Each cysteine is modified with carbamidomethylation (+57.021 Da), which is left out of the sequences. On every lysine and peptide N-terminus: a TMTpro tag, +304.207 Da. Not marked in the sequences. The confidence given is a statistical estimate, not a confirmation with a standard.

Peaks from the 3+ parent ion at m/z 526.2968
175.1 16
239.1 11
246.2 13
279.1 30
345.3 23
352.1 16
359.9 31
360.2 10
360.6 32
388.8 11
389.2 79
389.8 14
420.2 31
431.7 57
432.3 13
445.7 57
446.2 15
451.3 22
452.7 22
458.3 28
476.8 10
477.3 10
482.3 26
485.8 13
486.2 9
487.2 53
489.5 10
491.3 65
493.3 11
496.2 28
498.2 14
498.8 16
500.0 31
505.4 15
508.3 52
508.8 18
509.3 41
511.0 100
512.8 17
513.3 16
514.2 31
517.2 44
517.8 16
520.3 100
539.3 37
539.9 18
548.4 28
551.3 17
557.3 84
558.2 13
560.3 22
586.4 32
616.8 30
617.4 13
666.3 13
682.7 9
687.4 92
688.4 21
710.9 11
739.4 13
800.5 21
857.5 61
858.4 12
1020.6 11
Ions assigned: y1 +R 175.1; y2 +A 246.2; y3 +V 345.3; y4 +L 458.3; y5 +Q 586.4; y6 +T 687.4; y7 +I 800.5; y8 +G 857.5; y9 +Y 1020.6; y9^2 511.0; b1 +D 420.2; b2 +H 557.3; b2^2 279.1; b3^2 +Y 360.6; b4^2 +G 389.2; b5^2 +I 445.7; b6^2 +T 496.2; b7^2 +Q 560.3; b8^2 +L 616.8; b9^2 +V 666.3; b2-H2O 539.3; b6-H2O^2 487.2; b7-H2O^2 551.3; p-H2O^3 520.3; b2 isotope 558.2; y6 isotope 688.4; y8 isotope 858.4
Proposed peptide: DHYGITQLVAR 99%
Calculated mass: 1575.8694 Da; Error: -0.5 ppm; Explained intensity: 57%; Precursor neutral mass: 1575.869 Da

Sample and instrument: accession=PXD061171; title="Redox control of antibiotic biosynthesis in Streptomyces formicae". Sample source (organism): Streptomyces formicae. Proteins were proteolysed with trypsin. The fragmentation method was CID, and the measurements were made on Orbitrap Eclipse. Fragments were measured at unit resolution, so match them within 0.5 m/z.